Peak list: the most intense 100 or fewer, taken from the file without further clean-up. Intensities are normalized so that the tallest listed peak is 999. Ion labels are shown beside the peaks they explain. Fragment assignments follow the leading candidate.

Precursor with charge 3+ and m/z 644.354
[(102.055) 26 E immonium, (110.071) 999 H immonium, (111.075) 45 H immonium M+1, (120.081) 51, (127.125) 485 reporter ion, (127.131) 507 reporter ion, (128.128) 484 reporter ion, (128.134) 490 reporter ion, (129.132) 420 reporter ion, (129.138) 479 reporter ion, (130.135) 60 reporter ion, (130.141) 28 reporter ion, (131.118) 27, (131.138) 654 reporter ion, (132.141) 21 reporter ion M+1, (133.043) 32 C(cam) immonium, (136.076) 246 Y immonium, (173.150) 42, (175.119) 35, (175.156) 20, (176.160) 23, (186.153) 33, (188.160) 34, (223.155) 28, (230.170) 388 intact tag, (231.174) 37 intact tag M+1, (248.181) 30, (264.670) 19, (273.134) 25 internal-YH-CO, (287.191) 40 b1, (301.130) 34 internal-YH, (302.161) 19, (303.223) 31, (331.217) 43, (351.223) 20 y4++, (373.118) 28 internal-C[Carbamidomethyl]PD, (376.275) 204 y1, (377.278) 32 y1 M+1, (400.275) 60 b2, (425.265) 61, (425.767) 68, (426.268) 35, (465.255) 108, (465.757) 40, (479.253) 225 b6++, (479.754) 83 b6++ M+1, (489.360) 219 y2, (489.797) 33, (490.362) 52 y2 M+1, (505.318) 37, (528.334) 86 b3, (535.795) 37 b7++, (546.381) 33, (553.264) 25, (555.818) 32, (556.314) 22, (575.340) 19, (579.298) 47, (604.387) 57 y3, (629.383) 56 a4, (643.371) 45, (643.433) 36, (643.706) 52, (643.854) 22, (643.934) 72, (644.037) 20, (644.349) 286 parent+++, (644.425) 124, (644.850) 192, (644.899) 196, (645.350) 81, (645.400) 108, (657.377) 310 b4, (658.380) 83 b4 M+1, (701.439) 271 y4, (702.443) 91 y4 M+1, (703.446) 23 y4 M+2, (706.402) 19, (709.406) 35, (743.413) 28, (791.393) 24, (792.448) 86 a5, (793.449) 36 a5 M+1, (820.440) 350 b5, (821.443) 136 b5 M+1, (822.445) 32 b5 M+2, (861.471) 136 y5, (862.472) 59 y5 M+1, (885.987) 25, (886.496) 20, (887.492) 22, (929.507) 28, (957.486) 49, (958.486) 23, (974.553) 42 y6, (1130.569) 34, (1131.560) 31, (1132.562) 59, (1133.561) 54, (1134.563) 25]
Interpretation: [TMT6plex]-GLQEYHIC[Carbamidomethyl]PDLK[TMT6plex]
ID confidence: 0.99
Modifications: a TMT 6/10/11-plex tag on the N-terminus, carbamidomethylation on C8 and a TMT 6/10/11-plex tag on K12; Chemical formula: C81[13C]8H141N19[15N]2O24S; Calculated monoisotopic mass: 1930.0388 Da; Bonds covered: 11 of 11; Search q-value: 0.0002; Stretches of unproven order: none

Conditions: The origin of the sample is Oreochromis niloticus niloticus. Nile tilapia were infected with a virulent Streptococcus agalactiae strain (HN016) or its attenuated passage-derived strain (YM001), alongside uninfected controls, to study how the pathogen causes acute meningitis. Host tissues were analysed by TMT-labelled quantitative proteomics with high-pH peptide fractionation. Tissue lysis in urea/SDS, reduction, alkylation, trypsin digestion, TMT labelling, pooling, high-pH reversed-phase fractionation, then nanoLC C18 with Q Exactive MS/MS (m/z 350-1300). Sample details: fraction: 10. Protease used: trypsin. Spectra were recorded on Q Exactive using HCD fragmentation.